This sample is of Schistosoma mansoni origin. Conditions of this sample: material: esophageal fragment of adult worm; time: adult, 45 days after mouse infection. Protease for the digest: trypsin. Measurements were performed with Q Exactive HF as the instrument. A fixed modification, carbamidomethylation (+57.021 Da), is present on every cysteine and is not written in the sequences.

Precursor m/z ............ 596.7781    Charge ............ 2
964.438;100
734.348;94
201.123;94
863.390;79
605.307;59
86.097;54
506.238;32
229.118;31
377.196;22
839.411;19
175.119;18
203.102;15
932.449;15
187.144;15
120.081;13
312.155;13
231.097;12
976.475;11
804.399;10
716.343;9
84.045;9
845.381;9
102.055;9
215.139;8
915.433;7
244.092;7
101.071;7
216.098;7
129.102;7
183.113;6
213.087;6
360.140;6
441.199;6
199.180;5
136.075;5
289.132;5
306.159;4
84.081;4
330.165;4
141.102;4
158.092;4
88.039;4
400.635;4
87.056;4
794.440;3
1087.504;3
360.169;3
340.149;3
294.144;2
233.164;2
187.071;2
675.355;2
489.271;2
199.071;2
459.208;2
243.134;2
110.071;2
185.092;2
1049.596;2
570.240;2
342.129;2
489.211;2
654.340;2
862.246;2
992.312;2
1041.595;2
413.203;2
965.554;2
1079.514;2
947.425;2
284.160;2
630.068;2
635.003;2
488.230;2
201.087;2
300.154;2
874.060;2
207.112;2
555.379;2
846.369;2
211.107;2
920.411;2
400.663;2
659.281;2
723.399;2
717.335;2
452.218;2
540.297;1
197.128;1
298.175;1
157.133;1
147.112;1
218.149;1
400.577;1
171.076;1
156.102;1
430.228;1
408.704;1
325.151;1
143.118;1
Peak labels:
| m/z | ion |
|---|---|
| 175.119 | y1 +R |
| 306.159 | y2 +M |
| 377.196 | y3 +A |
| 506.238 | y4 +E |
| 605.307 | y5 +V |
| 734.348 | y6 +E |
| 863.390 | y7 +E |
| 964.438 | y8 +T |
| 229.118 | b2 +DL |
| 330.165 | b3 +T |
| 459.208 | b4 +E |
| 158.092 | y1-NH3 |
| 289.132 | y2-NH3 |
| 360.169 | y3-NH3 |
| 488.230 | y4-H2O |
| 489.211 | y4-NH3 |
| 716.343 | y6-H2O |
| 845.381 | y7-H2O |
| 846.369 | y7-NH3 |
| 211.107 | b2-H2O |
| 312.155 | b3-H2O |
| 441.199 | b4-H2O |
| 570.240 | b5-H2O |
| 88.039 | a1 |
| 201.123 | a2 |
| 187.144 | int(LT-CO) |
| 197.128 | int(LT-H2O) |
| 201.087 | int(EA) |
| 203.102 | int(TE-CO) |
| 213.087 | int(TE-H2O) |
| 215.139 | int(LT) |
| 231.097 | int(TE) |
| 300.154 | int(VEA) |
| 342.129 | int(TEE-H2O) |
| 360.140 | int(TEE) |
| 84.045 | immonium E-H2O |
| 86.097 | immonium L/I |
| 102.055 | immonium E |
Interpretation: DLTEEVEAMR (confident)
Monoisotopic mass: 1191.5442 Da | Precursor error: -2.1 ppm | Bonds covered: 8 of 9 | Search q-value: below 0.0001 | Observed mass: 1191.542 Da | Stretches of unproven order: D1-L2